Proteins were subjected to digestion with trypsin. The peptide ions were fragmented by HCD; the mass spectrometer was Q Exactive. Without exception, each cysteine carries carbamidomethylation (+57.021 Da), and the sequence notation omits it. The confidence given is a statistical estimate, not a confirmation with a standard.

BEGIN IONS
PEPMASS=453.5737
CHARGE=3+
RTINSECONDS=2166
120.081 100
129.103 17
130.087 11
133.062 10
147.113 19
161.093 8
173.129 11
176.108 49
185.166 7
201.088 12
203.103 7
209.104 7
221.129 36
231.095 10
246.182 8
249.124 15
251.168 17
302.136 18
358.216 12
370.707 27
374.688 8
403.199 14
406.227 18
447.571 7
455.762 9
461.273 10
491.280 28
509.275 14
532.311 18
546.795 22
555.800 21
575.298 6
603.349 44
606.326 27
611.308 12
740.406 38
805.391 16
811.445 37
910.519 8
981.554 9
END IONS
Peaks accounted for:
147.113,y1+
246.182,y2+
461.273,y4+
532.311,y5+
603.349,y6+
740.406,y7+
370.707,y7++
811.445,y8+
406.227,y8++
910.519,y9+
455.762,y9++
981.554,y10+
491.280,y10++
555.800,y11++
606.326,y12++
249.124,b2+
129.103,y1-H2O+
130.087,y1-NH3+
546.795,y11-H2O++
221.129,a2+
447.571,precursor-H2O+++
201.088,internal EA
209.104,internal AH
302.136,internal TEA
120.081,immonium F
Suggested sequence: FTEAVAHAASQVK (99%)
Elemental formula: C60H95N17O19 | Calculated monoisotopic mass: 1357.6990 Da | Mass error: +0.2 ppm | Matched intensity: 74% | Bonds covered: 11 of 12 | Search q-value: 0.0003 | Observed mass: 1357.699 Da | Order not fixed by the main ion series: S10-Q11